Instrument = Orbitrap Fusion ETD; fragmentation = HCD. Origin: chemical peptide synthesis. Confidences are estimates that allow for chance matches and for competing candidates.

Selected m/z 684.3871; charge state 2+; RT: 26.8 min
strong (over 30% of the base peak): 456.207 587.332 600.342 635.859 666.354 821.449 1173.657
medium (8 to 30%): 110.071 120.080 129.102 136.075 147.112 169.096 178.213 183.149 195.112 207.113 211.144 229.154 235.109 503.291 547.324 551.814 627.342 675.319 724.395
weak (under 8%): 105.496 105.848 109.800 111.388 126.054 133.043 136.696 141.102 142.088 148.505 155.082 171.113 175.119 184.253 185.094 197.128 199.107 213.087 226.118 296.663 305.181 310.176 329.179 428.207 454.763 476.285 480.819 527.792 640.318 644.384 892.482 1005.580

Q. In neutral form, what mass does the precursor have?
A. First m/z − 1.00728, then × 2: 1366.760 Da.

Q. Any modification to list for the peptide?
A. Modifications to report: none.

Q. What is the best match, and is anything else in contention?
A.
1. PPPLAAPPPPGASAK (near certain)

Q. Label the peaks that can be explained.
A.
m/z 635.859: y14²⁺
m/z 587.332: y13²⁺
m/z 821.449: y9
m/z 1173.657: y13
m/z 129.102: y1-H2O
m/z 724.395: y8
m/z 147.112: y1
m/z 547.324: b6
m/z 195.112: b2
m/z 627.342: y7
m/z 892.482: y10
m/z 305.181: y3
m/z 476.285: b5
m/z 226.118: int PGA

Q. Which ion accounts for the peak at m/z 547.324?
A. That peak, m/z 547.324, is b6: the first 6 residues (PPPLAA), charge 1+.

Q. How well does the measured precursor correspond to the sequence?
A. The error is -0.9 ppm, given a calculated m/z of 684.3877.

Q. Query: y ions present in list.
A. y1, y3, y7, y8, y9, y10, y13 and y14.

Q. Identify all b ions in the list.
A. b2, b5 and b6.